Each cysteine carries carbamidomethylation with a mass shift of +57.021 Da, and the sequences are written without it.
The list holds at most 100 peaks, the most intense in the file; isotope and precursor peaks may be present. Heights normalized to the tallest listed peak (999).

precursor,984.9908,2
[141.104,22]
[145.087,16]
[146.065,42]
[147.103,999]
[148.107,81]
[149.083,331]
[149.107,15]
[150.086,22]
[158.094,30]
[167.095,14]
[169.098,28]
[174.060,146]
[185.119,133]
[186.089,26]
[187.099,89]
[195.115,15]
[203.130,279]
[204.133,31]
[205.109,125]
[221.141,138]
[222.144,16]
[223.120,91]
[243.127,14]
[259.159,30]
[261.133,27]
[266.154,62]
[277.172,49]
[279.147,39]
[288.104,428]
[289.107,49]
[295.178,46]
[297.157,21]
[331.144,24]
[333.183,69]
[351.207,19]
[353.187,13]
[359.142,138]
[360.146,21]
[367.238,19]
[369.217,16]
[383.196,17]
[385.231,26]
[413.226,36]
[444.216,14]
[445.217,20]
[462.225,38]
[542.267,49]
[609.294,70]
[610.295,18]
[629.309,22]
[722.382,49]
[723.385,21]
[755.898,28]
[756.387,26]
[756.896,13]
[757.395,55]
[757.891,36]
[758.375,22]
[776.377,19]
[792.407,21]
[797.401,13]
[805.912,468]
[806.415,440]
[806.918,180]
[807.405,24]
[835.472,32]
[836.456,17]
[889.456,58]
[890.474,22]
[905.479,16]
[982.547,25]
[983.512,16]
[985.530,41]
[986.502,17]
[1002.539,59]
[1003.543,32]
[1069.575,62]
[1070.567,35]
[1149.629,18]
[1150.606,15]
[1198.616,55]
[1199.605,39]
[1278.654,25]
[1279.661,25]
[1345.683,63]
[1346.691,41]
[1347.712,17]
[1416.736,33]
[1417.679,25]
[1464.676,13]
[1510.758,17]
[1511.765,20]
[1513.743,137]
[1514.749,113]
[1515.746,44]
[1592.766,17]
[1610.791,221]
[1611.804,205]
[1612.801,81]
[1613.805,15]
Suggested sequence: [Acetyl]-MNAPPAFESFLLFEGEK - 0.99
Matched intensity: 40%
Precursor neutral mass: 1967.967 Da
Assigned peaks:
a1	146.065
b1	174.060
internal-APP	266.154
b2	288.104
b2+i	289.107
a3	331.144
y3	333.183
b3	359.142
b3+i	360.146
internal-PPAF	413.226
y4-18	444.216
internal-PAFE	445.217
y4	462.225
internal-PPAFE	542.267
y5	609.294
y5+i	610.295
y6	722.382
y6+i	723.385
y13(2+)	757.395
y13(2+)+i	757.891
y14-17(2+)	797.401
y14(2+)	805.912
y14(2+)+i	806.415
y14(2+)+2i	806.918
y7	835.472
y16-18(2+)	889.456
y8	982.547
y9	1069.575
y10	1198.616
y11	1345.683
y11+i	1346.691
y12	1416.736

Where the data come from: Species: Homo sapiens. Sample details: strain: HK-2; material: cells; treatment: sodium oxalate. The protease here was trypsin. The spectra come from Q Exactive, and fragmentation was by HCD.